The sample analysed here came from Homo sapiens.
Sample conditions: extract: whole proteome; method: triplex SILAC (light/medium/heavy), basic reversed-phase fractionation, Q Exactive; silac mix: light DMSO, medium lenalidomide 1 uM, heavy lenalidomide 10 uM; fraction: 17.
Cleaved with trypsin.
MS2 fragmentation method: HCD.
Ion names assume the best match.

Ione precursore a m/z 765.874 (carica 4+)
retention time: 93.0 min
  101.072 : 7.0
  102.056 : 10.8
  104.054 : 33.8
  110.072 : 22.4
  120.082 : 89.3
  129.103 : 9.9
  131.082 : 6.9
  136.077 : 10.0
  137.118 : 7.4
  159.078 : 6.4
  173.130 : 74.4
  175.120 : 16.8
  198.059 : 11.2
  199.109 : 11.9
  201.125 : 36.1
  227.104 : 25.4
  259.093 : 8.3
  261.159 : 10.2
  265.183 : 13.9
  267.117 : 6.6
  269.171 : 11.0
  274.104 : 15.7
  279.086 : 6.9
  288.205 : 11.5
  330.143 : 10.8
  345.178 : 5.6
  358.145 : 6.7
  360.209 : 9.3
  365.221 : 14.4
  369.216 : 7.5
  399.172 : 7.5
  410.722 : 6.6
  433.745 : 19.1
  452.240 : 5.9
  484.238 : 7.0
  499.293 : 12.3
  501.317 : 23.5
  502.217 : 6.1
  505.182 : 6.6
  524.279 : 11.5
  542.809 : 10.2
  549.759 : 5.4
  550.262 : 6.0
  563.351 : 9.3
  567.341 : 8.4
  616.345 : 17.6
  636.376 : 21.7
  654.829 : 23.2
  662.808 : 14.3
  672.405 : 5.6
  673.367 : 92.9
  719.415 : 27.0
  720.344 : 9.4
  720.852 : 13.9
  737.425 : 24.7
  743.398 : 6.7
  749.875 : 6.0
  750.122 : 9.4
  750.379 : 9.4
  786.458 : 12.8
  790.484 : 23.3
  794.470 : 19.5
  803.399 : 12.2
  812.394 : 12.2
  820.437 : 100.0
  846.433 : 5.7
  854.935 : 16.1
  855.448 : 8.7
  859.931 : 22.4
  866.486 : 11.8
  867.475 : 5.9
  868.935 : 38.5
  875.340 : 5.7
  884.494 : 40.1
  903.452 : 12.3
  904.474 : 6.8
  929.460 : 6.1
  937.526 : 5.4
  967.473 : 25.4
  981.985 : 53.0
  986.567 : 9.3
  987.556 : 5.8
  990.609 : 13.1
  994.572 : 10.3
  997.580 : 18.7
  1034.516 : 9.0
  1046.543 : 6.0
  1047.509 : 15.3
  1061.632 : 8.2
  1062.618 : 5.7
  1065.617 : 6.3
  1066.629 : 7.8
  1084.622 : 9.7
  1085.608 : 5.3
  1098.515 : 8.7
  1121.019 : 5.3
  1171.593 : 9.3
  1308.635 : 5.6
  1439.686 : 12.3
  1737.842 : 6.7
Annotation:
y1 175.120
y2 288.205
y4 501.317
y5 616.345
y6 673.367
y7 820.437
y7^2 410.722
y8 967.473
y8^2 484.238
y9 1098.515
y9^2 549.759
y11^2 662.808
b2 159.078
b3 274.104
b5 502.217
b7 743.398
b9 929.460
b11 1171.593
b12^2 654.829
b13 1439.686
b13^2 720.344
b15^2 812.394
b16^2 868.935
b18^2 981.985
b19^2 1047.509
b20^2 1121.019
y8-CH4SO^2 452.240
y9-CH4SO 1034.516
b16-H2O^2 859.931
a2 131.082
p-CH4SO^4 749.875
internal SL-CO 173.130
internal PE-CO 199.109
internal SL 201.125
internal PE 227.104
internal MM[Oxidation] 279.086
internal PEM 358.145
internal PEMM[Oxidation] 505.182
Imm-E 102.056
Imm-M 104.054
Imm-H 110.072
Imm-F 120.082
y9^2 13C 550.262
b13^2 13C 720.852
p-CH4SO^4 13C 750.122
p-CH4SO^4 13C2 750.379
Candidate sequences:
1) SADVEKLADELHMPSLPEMM[Oxidation]FGDNVLR (99%)
Modified residues: oxidation on M20 | Bond coverage: 18 of 26 | Observed mass: 3059.467 Da | Order not fixed by the main ion series: S1-A2, V4-E5, K6-L7, A8-D9, E10-L11, P14-S15, P17-E18, N24-V25